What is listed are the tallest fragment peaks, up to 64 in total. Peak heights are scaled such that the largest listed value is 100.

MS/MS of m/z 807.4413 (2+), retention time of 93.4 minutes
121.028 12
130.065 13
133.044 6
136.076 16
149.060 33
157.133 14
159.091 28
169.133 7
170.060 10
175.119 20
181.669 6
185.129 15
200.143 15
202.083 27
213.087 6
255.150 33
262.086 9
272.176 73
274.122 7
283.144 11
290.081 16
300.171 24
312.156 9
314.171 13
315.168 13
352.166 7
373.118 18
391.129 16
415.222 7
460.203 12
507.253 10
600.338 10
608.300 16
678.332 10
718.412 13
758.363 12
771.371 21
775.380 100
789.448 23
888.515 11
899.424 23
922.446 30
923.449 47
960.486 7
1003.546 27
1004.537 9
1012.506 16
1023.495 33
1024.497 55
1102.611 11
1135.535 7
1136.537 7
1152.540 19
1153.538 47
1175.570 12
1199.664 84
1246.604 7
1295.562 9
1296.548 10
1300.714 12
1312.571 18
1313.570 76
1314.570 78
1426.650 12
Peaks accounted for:
175.119: y1 +R
718.412: y6
789.448: y7 +A
888.515: y8 +V
1003.546: y9 +D
1102.611: y10 +V
1199.664: y11 +P
600.338: y11++
1300.714: y12 +T
185.129: b2 +LA
314.171: b3 +E
415.222: b4 +T
157.133: a2
Top candidate: LAETPVDVATLESIR
Conf.: 99%
Modified residues: none
Chemical formula: C70H120N18O25
Monoisotopic mass: 1612.8672 Da
Bonds covered: 9 of 14
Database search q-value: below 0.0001
Protein's organism: Mycobacterium tuberculosis
Measured neutral mass: 1612.868 Da
Order not fixed by the main ion series: L1-A2, T10-I14
Apparently also in the isolation window: SNIVDDSLQTTAYLQYTSGSTR [z=3] - b2 202.083, b3 315.168, y5 507.253, y6 608.300, y8 899.424, y9 1012.506, y10 1175.570, y11 1246.604

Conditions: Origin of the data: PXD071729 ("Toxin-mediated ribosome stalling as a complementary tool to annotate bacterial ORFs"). The sample material stems from Mycobacterium tuberculosis H37Rv. The sample was digested using trypsin. The data come from Orbitrap Eclipse.